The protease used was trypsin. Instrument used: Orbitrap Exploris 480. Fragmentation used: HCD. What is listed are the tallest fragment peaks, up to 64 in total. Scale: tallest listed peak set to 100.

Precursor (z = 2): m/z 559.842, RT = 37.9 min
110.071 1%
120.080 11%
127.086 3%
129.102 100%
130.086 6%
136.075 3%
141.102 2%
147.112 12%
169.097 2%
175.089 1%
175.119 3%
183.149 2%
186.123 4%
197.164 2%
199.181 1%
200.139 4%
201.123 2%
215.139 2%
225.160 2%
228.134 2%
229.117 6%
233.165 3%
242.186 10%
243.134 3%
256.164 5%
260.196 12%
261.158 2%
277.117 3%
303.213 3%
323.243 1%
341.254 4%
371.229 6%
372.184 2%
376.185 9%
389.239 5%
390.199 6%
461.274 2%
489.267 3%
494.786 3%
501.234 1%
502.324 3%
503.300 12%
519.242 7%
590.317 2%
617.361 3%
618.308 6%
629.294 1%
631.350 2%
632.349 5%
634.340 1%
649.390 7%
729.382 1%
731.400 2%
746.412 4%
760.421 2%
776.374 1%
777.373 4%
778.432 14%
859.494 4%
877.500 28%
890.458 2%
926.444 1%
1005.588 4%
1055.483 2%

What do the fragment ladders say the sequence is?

Taking the precursor at m/z 559.842 with its charge of 2+, we get a neutral mass of 1117.669 Da.

y ions in order from the C-terminus, measured from water plus a proton (19.018):
y1 147.112: +128.094 = K
y2 260.196: +113.084 = L/I
y3 389.239: +129.043 = E
y4 502.324: +113.085 = L/I
y5 649.390: +147.066 = F
y6 778.432: +129.042 = E
y7 877.500: +99.068 = V
y8 1005.588: +128.088 = K
Final y -> MH+: 113.09 = L/I

b ions read from the N-terminal end; the starting point is a proton (1.007):
b2 242.186: +241.179 = a mass that would fit K + L/I
b3 341.254: +99.068 = V
b5 617.361: +276.107 = a mass that would fit E + F
b7 859.494: +242.133 = a mass that would fit E + L/I, or K + N
Interval from the last b ion to the full peptide (MH+ less H2O): 241.17 = a mass that would fit K + L/I

The sequence assigned to this spectrum is IKVEFIEIK, and its computed mass is 1117.675 Da. Caveat: nothing in these steps tells L from I.

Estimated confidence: 99%
Explained peaks:
- 129.102: y1-H2O
- 877.500: y7
- 778.432: y6
- 147.112: y1
- 503.300: y8++
- 260.196: y2
- 120.080: Imm-F
- 242.186: b2
- 376.185: int VEF
- 649.390: y5
- 519.242: int EFIE
- 390.199: int EFI
- 130.086: y1-NH3
- 371.229: y3-H2O
- 389.239: y3
- 341.254: b3
- 859.494: b7
- 1005.588: y8
- 489.267: int VEFI
- 502.324: y4
- 494.786: y8-NH3++
- 617.361: b5
- 225.160: b2-NH3
- 760.421: y6-H2O
- 323.243: b3-H2O